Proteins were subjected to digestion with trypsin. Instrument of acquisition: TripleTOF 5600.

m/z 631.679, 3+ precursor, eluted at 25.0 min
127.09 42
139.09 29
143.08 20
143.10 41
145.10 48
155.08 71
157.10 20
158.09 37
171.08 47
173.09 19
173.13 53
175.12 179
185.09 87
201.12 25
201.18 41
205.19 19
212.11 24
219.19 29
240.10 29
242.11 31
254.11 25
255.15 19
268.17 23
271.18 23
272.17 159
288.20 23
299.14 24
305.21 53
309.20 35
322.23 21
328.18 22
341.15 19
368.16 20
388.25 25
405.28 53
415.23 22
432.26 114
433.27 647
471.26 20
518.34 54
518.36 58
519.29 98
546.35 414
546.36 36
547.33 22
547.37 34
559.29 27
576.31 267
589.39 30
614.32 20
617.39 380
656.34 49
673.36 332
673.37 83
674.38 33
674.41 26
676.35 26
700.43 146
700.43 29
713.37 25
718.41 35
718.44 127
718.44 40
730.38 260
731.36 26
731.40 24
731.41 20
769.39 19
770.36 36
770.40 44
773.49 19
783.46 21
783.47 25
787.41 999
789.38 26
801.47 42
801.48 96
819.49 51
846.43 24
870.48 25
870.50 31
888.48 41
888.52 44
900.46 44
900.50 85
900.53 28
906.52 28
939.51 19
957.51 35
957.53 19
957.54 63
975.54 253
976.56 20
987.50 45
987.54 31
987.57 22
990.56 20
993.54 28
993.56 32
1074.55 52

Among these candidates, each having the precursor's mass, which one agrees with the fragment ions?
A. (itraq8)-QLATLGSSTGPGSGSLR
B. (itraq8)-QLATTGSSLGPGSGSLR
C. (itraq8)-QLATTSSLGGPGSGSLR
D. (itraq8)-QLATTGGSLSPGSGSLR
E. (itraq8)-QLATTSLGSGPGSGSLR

(C)
Matched b and y ions: 11 for A, 13 for B, 18 for C, 12 for D and 15 for E.

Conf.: firm
Assigned peaks:
internal GP-28	127.09
internal GP	155.08
y1-17	158.09
internal AT	173.09
internal SL-28	173.13
y1	175.12
internal SL	201.12
internal PGS	242.11
y2-17	271.18
y2	288.20
internal GPGS	299.14
whole tag	305.21
y7-18(2+)	328.18
a1	405.28
y4-17	415.23
y4	432.26
b1	433.27
a2	518.36
y5	519.29
b2	546.36
y6-17	559.29
y6	576.31
a3	589.39
b3	617.39
y7-17	656.34
y7	673.36
b4-18	700.43
y8-17	713.37
b4	718.44
y8	730.38
y9-18	769.39
y9	787.41
b5-18	801.48
b5	819.49
b6-18	888.52
y10	900.50
b6	906.52
b7-18	975.54
y11	987.54
b7	993.56
y12	1074.55